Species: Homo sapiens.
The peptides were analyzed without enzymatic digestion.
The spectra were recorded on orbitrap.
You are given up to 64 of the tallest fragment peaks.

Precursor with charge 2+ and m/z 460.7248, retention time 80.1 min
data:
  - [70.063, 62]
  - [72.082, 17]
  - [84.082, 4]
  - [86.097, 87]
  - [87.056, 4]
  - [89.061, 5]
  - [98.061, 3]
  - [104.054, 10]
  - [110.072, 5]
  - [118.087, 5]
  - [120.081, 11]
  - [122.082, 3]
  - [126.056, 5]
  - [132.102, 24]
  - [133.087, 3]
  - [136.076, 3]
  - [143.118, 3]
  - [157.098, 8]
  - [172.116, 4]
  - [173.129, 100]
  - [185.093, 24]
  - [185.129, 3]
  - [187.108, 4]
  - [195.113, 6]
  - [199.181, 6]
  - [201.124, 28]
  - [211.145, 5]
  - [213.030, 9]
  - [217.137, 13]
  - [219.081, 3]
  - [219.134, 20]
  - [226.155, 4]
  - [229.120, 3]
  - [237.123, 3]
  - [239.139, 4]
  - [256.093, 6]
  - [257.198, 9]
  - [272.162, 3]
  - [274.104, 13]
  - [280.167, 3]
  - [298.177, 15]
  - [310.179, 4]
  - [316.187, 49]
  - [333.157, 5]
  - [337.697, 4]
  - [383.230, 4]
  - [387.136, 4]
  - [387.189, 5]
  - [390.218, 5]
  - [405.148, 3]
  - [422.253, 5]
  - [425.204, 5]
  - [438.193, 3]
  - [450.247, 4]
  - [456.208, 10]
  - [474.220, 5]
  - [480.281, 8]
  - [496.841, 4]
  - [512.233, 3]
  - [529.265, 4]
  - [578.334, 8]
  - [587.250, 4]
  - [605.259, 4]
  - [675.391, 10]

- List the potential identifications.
  SLADSMPSL - 99%

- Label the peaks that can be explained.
  132.102 = y(1); 219.134 = y(2); 316.187 = y(3); 201.124 = b(2); 272.162 = b(3); 387.189 = b(4); 474.220 = b(5); 605.259 = b(6); 298.177 = y(3)-H2O; 456.208 = b(5)-H2O; 587.250 = b(6)-H2O; 173.129 = a(2); 157.098 = internal PS-CO; 185.093 = internal PS; 185.129 = internal LA; 219.081 = internal SM; 256.093 = internal ADS-H2O; 274.104 = internal ADS; 70.063 = imm(P); 86.097 = imm(L/I); 104.054 = imm(M)

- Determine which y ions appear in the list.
  y1, y2 and y3.

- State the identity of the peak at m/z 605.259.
  What appears at m/z 605.259 is b(6), namely the first 6 residues (SLADSM), charge 1+.